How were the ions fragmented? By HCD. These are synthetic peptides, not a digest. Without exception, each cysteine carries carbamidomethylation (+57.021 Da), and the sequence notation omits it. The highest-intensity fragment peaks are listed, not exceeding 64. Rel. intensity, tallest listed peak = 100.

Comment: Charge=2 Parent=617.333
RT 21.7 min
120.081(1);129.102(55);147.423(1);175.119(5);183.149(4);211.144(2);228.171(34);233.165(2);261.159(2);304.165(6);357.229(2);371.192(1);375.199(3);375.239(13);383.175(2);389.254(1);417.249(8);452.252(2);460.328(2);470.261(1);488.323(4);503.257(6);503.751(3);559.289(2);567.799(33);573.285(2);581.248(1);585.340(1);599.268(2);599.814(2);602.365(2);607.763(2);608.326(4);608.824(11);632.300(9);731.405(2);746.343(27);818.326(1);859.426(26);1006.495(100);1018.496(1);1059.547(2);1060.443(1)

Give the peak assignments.
175.119 -> y1+ +R, 304.165 -> y2+ +E, 375.199 -> y3+ +A, 503.257 -> y4+ +Q, 632.300 -> y5+ +E, 746.343 -> y6+ +N, 859.426 -> y7+ +I, 1006.495 -> y8+ +F, 503.751 -> y8++, 567.799 -> y9++ +K, 228.171 -> b2+ +VK, 375.239 -> b3+ +F, 488.323 -> b4+ +I, 602.365 -> b5+ +N, 731.405 -> b6+ +E, 1059.547 -> b9+ +QAE, 559.289 -> y9-NH3++, 211.144 -> b2-NH3+, 357.229 -> b3-H2O+, 585.340 -> b5-NH3+, 460.328 -> a4+, 608.326 -> precursor-H2O++, 608.824 -> precursor-NH3++, 233.165 -> internal FI-CO, 261.159 -> internal FI, 389.254 -> internal KFI, 120.081 -> immonium F

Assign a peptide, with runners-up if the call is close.
  VKFINEQAER - 99%

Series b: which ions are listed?
b2, b3, b4, b5, b6 and b9.

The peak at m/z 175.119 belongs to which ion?
The ion at m/z 175.119 is y1+, corresponding to the last residue (R), charge 1+.

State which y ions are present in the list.
y1, y2, y3, y4, y5, y6, y7, y8 and y9.